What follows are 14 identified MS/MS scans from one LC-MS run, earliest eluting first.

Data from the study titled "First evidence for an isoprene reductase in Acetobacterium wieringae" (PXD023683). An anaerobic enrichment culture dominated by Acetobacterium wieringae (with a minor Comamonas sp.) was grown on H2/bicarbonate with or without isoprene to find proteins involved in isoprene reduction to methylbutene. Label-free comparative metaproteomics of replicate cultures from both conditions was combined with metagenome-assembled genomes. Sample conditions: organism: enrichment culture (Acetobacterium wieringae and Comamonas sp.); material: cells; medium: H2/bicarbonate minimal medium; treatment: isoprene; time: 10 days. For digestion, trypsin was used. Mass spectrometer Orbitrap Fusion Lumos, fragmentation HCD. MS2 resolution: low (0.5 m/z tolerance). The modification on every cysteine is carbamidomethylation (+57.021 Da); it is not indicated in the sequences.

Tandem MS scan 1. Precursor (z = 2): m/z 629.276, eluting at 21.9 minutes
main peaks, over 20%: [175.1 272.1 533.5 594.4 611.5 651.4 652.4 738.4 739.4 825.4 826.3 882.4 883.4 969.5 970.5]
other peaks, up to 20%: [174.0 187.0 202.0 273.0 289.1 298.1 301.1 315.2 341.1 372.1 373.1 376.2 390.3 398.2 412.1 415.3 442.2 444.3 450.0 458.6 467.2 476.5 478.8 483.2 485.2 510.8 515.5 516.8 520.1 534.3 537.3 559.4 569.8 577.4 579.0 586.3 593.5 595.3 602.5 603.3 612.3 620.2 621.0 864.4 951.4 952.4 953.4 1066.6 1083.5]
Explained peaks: y1 or b2 at 175.1; b3-NH3 at 272.1; b3 or y2 at 289.1; b4 at 376.2; y3 at 390.3; b5-H2O at 415.3; y10^2+ at 485.2; y4 at 537.3; y5 at 594.4; y5 13C at 595.3; precursor-H2O^2+ at 620.2; y6 at 651.4; y6 13C at 652.4; y7 at 738.4; y7 13C at 739.4; y8 at 825.4; y8 13C at 826.3; y9 at 882.4; y9 13C at 883.4; b11-H2O at 951.4; y10 at 969.5; y10 13C at 970.5; y11 or b12 at 1083.5
ID: SSNSGSSGGFTNR
ID confidence: very high, 99%

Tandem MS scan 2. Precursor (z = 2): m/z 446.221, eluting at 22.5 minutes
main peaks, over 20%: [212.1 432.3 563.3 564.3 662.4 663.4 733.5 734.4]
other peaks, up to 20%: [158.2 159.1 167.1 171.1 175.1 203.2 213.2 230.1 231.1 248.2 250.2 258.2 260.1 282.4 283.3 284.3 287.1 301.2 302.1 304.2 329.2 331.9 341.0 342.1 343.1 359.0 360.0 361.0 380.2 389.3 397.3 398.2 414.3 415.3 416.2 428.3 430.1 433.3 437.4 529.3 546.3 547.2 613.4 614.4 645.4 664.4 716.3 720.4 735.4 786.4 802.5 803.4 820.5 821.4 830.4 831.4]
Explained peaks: b2 at 159.1; y1 at 175.1; b3-H2O at 212.1; b3 at 230.1; a4 at 301.2; y2 at 304.2; b4 at 329.2; y5^2+ at 331.9; y3-H2O at 414.3; y3-NH3 at 415.3; y3-NH3 13C at 416.2; y3 at 432.3; y3 13C at 433.3; y4-NH3 at 546.3; y4-NH3 13C at 547.2; y4 at 563.3; y4 13C at 564.3; y5 at 662.4; y5 13C at 663.4; y6 at 733.5; y6 13C at 734.4; y7-H2O at 802.5; y7 at 820.5; y7 13C at 821.4
ID: ASAVMQER
ID confidence: very high, 99%

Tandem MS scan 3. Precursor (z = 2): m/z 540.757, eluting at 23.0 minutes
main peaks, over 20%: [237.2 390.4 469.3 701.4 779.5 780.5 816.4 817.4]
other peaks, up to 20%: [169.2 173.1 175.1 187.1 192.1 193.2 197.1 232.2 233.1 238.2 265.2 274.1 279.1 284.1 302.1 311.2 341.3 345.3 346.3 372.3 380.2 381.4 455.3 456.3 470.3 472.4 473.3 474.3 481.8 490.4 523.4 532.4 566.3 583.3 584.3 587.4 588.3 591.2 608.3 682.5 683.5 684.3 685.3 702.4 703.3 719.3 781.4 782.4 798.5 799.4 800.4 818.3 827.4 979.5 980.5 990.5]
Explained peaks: y1 at 175.1; y2 at 232.2; a2 at 237.2; b2 at 265.2; y3 at 345.3; b3 at 380.2; y4-H2O at 455.3; y4-NH3 at 456.3; y4 at 473.3; y4 13C at 474.3; y5 at 587.4; y5 13C at 588.3; b5-NH3 at 591.2; b5 at 608.3; y6-NH3 at 684.3; y6-NH3 13C at 685.3; y6 at 701.4; y6 13C at 702.4; b6-NH3 at 719.3; y7-H2O at 798.5; y7-NH3 at 799.4; y7-NH3 13C at 800.4; y7 at 816.4; y7 13C at 817.4; y8 at 979.5; y8 13C at 980.5
ID: TYDNNQIGR
ID confidence: very high, 99%

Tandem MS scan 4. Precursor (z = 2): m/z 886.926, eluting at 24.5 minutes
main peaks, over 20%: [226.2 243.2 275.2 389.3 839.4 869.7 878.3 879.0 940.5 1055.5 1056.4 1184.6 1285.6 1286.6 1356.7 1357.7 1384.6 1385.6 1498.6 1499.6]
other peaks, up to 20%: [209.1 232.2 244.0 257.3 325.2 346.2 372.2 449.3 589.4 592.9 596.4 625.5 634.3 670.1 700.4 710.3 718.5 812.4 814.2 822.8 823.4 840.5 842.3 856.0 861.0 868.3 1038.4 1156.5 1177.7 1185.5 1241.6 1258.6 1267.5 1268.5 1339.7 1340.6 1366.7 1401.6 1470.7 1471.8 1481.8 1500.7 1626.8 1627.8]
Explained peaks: y2-H2O at 257.3; y2 at 275.2; y3-NH3 at 372.2; y3 at 389.3; b3 at 449.3; y5 or y10^2+ at 589.4; b9^2+ at 592.9; b4 at 596.4; y6-H2O at 700.4; b5 at 710.3; y6 at 718.5; b6 at 839.4; b6 13C at 840.5; precursor-H2O^2+ at 878.3; b7 at 940.5; b8-NH3 at 1038.4; b8 at 1055.5; b8 13C at 1056.4; y10 at 1177.7; b9 at 1184.6; b9 13C at 1185.5; b10-H2O at 1267.5; b10 at 1285.6; b10 13C at 1286.6; b11-H2O at 1366.7; b11 at 1384.6; b11 13C at 1385.6; y12-NH3 or a12 at 1470.7; b12-NH3 at 1481.8; b12 at 1498.6; b12 13C at 1499.6; b13 at 1626.8; b13 13C at 1627.8
ID: REYFNETDETVNKK
ID confidence: very high, 99%

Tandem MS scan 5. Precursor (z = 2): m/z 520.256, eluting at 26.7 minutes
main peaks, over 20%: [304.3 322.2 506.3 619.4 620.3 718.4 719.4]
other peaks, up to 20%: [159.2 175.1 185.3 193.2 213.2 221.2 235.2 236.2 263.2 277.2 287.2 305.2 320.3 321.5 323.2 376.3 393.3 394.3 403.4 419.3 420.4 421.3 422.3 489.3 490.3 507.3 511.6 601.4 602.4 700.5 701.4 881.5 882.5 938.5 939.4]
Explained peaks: b2 at 159.2; y1 at 175.1; y2 at 304.3; b3 at 322.2; a4 at 393.3; y3 at 419.3; y3 13C at 420.4; b4 at 421.3; b4 13C at 422.3; y4-NH3 at 489.3; y4-NH3 13C at 490.3; y4 at 506.3; y4 13C at 507.3; precursor-H2O^2+ at 511.6; y5-H2O at 601.4; y5-NH3 at 602.4; y5 at 619.4; y5 13C at 620.3; y6-H2O at 700.5; y6 at 718.4; y6 13C at 719.4; y7 at 881.5; y7 13C at 882.5; y8 at 938.5; y8 13C at 939.4
ID: TGYVISDER
ID confidence: very high, 99%

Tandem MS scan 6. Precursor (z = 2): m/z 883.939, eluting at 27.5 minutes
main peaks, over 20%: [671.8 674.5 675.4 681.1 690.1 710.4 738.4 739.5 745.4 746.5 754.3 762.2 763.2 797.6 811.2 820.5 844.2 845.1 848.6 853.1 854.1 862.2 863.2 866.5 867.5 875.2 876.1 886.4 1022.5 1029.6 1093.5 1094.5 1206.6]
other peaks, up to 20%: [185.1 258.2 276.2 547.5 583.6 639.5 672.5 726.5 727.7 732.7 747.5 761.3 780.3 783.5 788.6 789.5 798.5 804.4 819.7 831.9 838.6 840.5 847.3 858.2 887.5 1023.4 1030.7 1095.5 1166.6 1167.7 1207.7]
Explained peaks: b2 at 185.1; y2-H2O at 258.2; y2 at 276.2; b10^2+ at 547.5; b12^2+ at 639.5; y6 at 674.5; y6 13C at 675.4; a7 at 710.4; y13^2+ at 727.7; b7 at 738.4; y7 at 745.4; b15^2+ at 811.2; y15^2+ at 848.6; precursor-H2O^2+ at 875.2; b9 at 1022.5; b9 13C at 1023.4; y9 at 1029.6; y9 13C at 1030.7; b10 at 1093.5; b10 13C at 1094.5; y10 at 1166.6
ID: ALEESAHFHAPSTIEK
ID confidence: very high, 99%

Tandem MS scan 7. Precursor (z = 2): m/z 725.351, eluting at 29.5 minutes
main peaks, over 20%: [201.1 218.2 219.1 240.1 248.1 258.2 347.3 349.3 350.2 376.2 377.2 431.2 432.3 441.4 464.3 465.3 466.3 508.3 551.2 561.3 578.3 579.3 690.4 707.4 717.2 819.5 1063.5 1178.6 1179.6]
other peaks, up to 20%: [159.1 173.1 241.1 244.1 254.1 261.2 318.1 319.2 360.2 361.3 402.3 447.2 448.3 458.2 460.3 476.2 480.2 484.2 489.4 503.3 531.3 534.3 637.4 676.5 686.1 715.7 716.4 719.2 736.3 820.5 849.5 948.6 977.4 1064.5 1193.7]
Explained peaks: b2 at 159.1; a3 at 244.1; y2 at 248.1; b3-H2O at 254.1; y3 at 347.3; y4 at 460.3; b5-H2O at 484.2; y5 at 561.3; y6 at 690.4; precursor-H2O^2+ at 716.4; y7 at 819.5; y7 13C at 820.5; y8 at 948.6; y9 at 1063.5; y9 13C at 1064.5; y10 at 1178.6; y10 13C at 1179.6
ID: ASLDDEEETIVTK
ID confidence: very high, 99%

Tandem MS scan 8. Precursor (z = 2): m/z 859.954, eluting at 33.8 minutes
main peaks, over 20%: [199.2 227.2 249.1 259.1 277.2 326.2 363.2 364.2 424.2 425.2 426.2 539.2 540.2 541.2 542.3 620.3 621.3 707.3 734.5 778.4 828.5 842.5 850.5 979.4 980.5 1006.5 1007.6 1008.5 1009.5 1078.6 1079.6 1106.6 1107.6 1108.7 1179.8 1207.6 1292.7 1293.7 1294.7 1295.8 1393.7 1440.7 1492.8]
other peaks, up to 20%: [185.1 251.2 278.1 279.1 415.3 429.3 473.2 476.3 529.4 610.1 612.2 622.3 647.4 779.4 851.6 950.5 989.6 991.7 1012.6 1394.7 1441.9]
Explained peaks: a2 at 199.2; b2 at 227.2; b3 at 326.2; b4 at 425.2; y5 at 620.3; y6 at 707.3; y7 at 778.4; y9 at 979.4; y9 13C at 980.5; b10 at 1012.6; y10 at 1078.6; y10 13C at 1079.6; y11 at 1207.6; y12 at 1294.7; y12 13C at 1295.8; y13 at 1393.7; y13 13C at 1394.7; y14 at 1492.8
ID: IIVVSEVSNASNEMVK
ID confidence: very high, 99%

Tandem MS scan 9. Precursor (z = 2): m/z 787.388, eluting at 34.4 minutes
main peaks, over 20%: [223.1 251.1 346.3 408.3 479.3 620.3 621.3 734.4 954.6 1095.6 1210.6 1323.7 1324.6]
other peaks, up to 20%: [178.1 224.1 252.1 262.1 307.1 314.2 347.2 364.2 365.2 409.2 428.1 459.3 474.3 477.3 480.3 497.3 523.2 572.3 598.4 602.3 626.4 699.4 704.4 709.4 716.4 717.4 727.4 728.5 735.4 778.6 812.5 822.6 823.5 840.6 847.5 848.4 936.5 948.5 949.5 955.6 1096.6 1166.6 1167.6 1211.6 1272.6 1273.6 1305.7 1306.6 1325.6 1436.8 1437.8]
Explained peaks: a2 at 223.1; b2 at 251.1; y2 at 307.1; b3-H2O at 346.3; b3 at 364.2; b3 13C at 365.2; y3 at 408.3; y3 13C at 409.2; b4 at 479.3; b4 13C at 480.3; y4 at 523.2; a5 at 598.4; y5-H2O at 602.3; y5 at 620.3; y5 13C at 621.3; b5 at 626.4; a6 at 699.4; b6-H2O at 709.4; y6-H2O at 716.4; y6-NH3 at 717.4; b6 at 727.4; b6 13C at 728.5; y6 at 734.4; y6 13C at 735.4; precursor-H2O^2+ at 778.6; a7 at 812.5; b7-H2O at 822.6; b7 at 840.6; y7 at 847.5; y7 13C at 848.4; b8-H2O at 936.5; y8 at 948.5; y8 13C at 949.5; b8 at 954.6; b8 13C at 955.6; y9 at 1095.6; y9 13C at 1096.6; b10 at 1166.6; b10 13C at 1167.6; y10 at 1210.6; y10 13C at 1211.6; y11-H2O at 1305.7; y11-NH3 at 1306.6; y11 at 1323.7; y11 13C at 1324.6; y12 at 1436.8; y12 13C at 1437.8
ID: HLLDFTINPDTCK
ID confidence: very high, 99%

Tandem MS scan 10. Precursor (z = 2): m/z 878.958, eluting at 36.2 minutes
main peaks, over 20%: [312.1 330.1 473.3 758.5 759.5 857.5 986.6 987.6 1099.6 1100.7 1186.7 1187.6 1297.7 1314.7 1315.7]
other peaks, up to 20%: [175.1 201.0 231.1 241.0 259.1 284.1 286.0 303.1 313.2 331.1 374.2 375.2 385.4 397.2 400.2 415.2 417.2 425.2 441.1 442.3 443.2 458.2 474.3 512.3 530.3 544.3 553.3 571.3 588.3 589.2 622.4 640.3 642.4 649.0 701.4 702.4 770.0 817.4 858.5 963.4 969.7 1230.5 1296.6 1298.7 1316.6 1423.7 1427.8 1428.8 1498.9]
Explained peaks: y1 at 175.1; a2 at 231.1; b2-H2O at 241.0; b2 at 259.1; y2 at 303.1; b3-H2O at 312.1; b3 at 330.1; y3 at 374.2; a4 at 415.2; b4-H2O at 425.2; b4 at 443.2; y4 at 473.3; y4 13C at 474.3; b5-H2O at 553.3; y5 at 588.3; y5 13C at 589.2; b6-H2O at 640.3; y12-H2O^2+ at 649.0; y6 at 701.4; y7 at 758.5; y7 13C at 759.5; y8 at 857.5; y8 13C at 858.5; y9 at 986.6; y9 13C at 987.6; y10 at 1099.6; y10 13C at 1100.7; y11 at 1186.7; y11 13C at 1187.6; y12-H2O at 1296.6; y12-NH3 at 1297.7; y12-NH3 13C at 1298.7; y12 at 1314.7; y12 13C at 1315.7; y13 at 1427.8; y13 13C at 1428.8; y14 at 1498.9
ID: EEAIQSLEVGIDVAQR
ID confidence: very high, 99%

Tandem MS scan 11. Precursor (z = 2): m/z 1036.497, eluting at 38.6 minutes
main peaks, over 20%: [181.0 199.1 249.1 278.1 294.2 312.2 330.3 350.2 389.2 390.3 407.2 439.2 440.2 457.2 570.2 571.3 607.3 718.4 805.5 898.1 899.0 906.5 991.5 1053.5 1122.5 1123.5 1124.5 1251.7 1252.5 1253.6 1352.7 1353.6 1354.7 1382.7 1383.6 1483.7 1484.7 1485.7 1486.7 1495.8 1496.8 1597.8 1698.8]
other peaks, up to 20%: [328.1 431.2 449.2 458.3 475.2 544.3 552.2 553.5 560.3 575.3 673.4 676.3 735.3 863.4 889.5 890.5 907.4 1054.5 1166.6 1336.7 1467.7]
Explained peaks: b3 at 350.2; y3 at 390.3; b4-H2O at 431.2; b4 at 449.2; b5-NH3 at 560.3; y5 at 575.3; b6-NH3 at 673.4; y6 at 676.3; y7 at 805.5; b8-NH3 or y8-NH3 at 889.5; y8 or b8 at 906.5; a9 at 991.5; y9 at 1053.5; y9 13C at 1054.5; y10 or b10 at 1166.6; y12 at 1382.7; y12 13C at 1383.6; y13 at 1495.8; y13 13C at 1496.8
ID: EGYVQISEIFTETANNEK
ID confidence: high, 90%

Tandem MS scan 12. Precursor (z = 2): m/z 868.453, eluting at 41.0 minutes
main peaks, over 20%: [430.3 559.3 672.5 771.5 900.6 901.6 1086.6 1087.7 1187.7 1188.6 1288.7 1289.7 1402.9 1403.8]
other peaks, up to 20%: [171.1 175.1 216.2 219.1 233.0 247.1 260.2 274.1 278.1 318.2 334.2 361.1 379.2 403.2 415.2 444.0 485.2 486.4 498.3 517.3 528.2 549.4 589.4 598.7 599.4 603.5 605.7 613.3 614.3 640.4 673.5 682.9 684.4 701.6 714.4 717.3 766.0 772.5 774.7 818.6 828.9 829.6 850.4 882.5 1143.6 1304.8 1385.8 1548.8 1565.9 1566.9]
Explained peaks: b2 at 171.1; y1 at 175.1; y2 at 274.1; b3 at 334.2; y4 at 430.3; b5 at 549.4; y5 at 559.3; y6 at 672.5; y6 13C at 673.5; y7 at 771.5; y7 13C at 772.5; y13-H2O^2+ at 774.7; b7-H2O at 818.6; y8-H2O at 882.5; y8 at 900.6; y8 13C at 901.6; y9 at 1086.6; y9 13C at 1087.7; y10 at 1187.7; y10 13C at 1188.6; y11 at 1288.7; y11 13C at 1289.7; y12-NH3 at 1385.8; y12 at 1402.9; y12 13C at 1403.8; y13-NH3 at 1548.8; y13 at 1565.9; y13 13C at 1566.9
ID: AVYNTTWEVLEGVVR
ID confidence: very high, 99%

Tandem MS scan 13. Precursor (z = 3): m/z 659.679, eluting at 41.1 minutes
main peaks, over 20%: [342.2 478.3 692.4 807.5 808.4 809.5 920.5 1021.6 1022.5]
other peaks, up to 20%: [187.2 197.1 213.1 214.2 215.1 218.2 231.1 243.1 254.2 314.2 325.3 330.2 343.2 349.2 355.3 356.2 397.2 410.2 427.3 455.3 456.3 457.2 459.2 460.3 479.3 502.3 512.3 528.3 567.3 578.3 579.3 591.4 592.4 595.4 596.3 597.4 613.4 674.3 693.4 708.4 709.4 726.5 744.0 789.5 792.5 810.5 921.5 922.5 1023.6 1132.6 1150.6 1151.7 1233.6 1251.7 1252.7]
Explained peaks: b2-NH3 at 197.1; b2 at 214.2; y2 at 218.2; a3 at 314.2; b3-NH3 at 325.3; b3 at 342.2; y3 at 349.2; a4 at 427.3; b4 at 455.3; y4 at 478.3; y4 13C at 479.3; y9-H2O^2+ at 502.3; b5 at 512.3; y5 at 591.4; y5 13C at 592.4; b6-H2O at 595.4; b6 at 613.4; y6 at 692.4; y6 13C at 693.4; b7-H2O at 708.4; b7 at 726.5; y7-H2O at 789.5; y7 at 807.5; y7 13C at 808.4; y8 at 920.5; y8 13C at 921.5; y9 at 1021.6; y9 13C at 1022.5; y10-H2O at 1132.6; y10 at 1150.6; y10 13C at 1151.7; y11-H2O at 1233.6; y11 at 1251.7
ID: VNQIGTLTETLDTIEMAK
ID confidence: very high, 99%

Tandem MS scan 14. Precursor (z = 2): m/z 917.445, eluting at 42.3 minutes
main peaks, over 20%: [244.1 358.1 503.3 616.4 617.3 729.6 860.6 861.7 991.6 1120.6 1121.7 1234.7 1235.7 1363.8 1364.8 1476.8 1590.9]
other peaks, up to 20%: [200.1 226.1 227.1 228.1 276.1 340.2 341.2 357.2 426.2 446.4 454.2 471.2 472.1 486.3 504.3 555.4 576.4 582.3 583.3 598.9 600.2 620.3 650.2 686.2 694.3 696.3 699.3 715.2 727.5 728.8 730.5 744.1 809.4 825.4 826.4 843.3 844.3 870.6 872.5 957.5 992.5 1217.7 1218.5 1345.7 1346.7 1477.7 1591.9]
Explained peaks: b2-H2O at 226.1; b2-NH3 at 227.1; b2 at 244.1; y2 at 276.1; b3-H2O at 340.2; b3-NH3 at 341.2; b3 at 358.1; y4 at 446.4; b4-NH3 at 454.2; b4 at 471.2; y5-NH3 at 486.3; y5 at 503.3; y5 13C at 504.3; b5-H2O at 582.3; b5-NH3 at 583.3; b5 at 600.2; y6 at 616.4; y6 13C at 617.3; b6-H2O at 696.3; y7 at 729.6; y7 13C at 730.5; b7-H2O at 825.4; b7-NH3 at 826.4; b7 at 843.3; b7 13C at 844.3; y8 at 860.6; y8 13C at 861.7; y9 at 991.6; y9 13C at 992.5; y10 at 1120.6; y10 13C at 1121.7; y11 at 1234.7; y11 13C at 1235.7; y12-H2O at 1345.7; y12-NH3 at 1346.7; y12 at 1363.8; y12 13C at 1364.8; y13 at 1476.8; y13 13C at 1477.7; y14 at 1590.9; y14 13C at 1591.9
ID: DQNLENEMMILGGLTR
ID confidence: very high, 99%